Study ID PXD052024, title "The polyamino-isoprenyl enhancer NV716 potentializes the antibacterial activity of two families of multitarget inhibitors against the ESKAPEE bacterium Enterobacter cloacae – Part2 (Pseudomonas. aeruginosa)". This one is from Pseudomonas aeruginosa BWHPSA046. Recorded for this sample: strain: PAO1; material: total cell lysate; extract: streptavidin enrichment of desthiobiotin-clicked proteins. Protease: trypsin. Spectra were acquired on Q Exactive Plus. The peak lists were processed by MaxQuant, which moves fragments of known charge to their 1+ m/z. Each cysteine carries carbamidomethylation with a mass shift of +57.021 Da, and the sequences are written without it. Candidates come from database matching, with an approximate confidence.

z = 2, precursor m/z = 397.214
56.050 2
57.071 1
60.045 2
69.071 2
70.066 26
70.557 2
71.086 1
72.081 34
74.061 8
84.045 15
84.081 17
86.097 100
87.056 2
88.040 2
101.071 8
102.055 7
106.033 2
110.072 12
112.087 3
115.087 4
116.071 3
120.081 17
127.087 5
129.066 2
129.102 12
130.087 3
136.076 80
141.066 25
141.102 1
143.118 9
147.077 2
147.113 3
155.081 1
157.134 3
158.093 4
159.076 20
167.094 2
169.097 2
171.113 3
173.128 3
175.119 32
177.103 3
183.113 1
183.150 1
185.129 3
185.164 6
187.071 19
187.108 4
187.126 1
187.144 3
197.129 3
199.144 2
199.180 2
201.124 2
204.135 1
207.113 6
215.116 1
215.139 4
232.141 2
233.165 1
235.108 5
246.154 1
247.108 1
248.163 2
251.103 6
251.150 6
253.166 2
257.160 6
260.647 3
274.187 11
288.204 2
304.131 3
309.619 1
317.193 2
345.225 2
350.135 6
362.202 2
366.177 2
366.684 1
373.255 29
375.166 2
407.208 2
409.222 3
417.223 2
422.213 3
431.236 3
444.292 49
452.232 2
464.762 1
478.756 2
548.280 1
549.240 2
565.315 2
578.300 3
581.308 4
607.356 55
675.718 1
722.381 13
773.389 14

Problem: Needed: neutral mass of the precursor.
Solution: Neutral mass = 2 × (m/z − 1.00728) = 792.413 Da.

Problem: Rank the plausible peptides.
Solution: ADYAVVR (firm)

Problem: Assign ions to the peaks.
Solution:
| m/z | ion |
|---|---|
| 136.076 | imm. Y |
| 607.356 | y5 |
| 444.292 | y4 |
| 72.081 | imm. V |
| 175.119 | y1 |
| 373.255 | y3 |
| 159.076 | a2 |
| 187.071 | b2 |
| 722.381 | y6 |
| 274.187 | y2 |
| 143.118 | internal-AV-CO |
| 257.160 | y2-NH3 |
| 207.113 | internal-YA-CO |
| 350.135 | b3 |
| 235.108 | internal-YA |
| 158.093 | y1-NH3 |
| 112.087 | imm. R-NH3 |
| 171.113 | internal-AV |
| 88.040 | imm. D |
| 199.144 | internal-VV |

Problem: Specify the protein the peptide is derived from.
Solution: Methionine synthase (metH, Q9I2Q2), residues 892 to 898.

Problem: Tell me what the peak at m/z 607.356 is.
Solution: m/z 607.356 represents y5, namely the last 5 residues (YAVVR), charge 1+.

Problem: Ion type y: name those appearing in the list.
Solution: y1, y2, y3, y4, y5 and y6.

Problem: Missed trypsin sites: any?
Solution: Zero missed sites.